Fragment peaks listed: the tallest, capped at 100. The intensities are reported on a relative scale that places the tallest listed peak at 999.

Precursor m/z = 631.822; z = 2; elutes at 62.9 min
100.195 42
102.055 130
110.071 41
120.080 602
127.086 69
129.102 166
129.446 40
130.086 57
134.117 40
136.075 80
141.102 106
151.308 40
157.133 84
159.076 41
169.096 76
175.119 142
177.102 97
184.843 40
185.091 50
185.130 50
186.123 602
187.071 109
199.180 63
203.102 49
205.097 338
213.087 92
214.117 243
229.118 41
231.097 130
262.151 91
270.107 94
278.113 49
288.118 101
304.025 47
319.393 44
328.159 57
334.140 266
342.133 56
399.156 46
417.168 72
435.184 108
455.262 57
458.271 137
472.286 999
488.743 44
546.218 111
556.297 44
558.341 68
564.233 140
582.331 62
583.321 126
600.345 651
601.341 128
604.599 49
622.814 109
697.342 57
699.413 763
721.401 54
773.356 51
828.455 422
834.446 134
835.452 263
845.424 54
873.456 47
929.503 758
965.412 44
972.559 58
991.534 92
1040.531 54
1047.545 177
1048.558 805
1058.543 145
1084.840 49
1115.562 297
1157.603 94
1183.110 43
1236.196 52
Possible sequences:
- FGETEVQPLSR - 0.99
Mods: none
Chemical formula: C55H87N15O19
Calculated mass: 1261.6303 Da
Bond coverage: 9 of 10
Residues whose order the peaks leave open: P8-L9
Annotation:
175.119 → y1
262.151 → y2
472.286 → y4
600.345 → y5
699.413 → y6
828.455 → y7
929.503 → y8
1058.543 → y9
1115.562 → y10
205.097 → b2
334.140 → b3
435.184 → b4
564.233 → b5
455.262 → y4-NH3
582.331 → y5-H2O
583.321 → y5-NH3
1040.531 → y9-H2O
546.218 → b5-H2O
177.102 → a2
622.814 → prec-H2O^2
159.076 → int GE-CO
187.071 → int GE
203.102 → int ET-CO
213.087 → int ET-H2O
229.118 → int EV
231.097 → int ET
270.107 → int GET-H2O
288.118 → int GET
102.055 → imm. E
120.080 → imm. F

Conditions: Metaproteomic study of gill tissue from the lucinid clam Loripes orbiculatus collected in intertidal seagrass meadows at two sites, characterising the sulfur-oxidizing symbiont and a novel intracellular Shewanella symbiont. Twenty specimens (10 per site) were analysed. Sample details: organism: Loripes orbiculatus with symbionts (Candidatus Thiodiazotropha taylori, Shewanella sp.); material: gill tissue; setting: intertidal seagrass sediment. The proteins were cleaved with trypsin. Instrument = Q Exactive HF; fragmentation = HCD.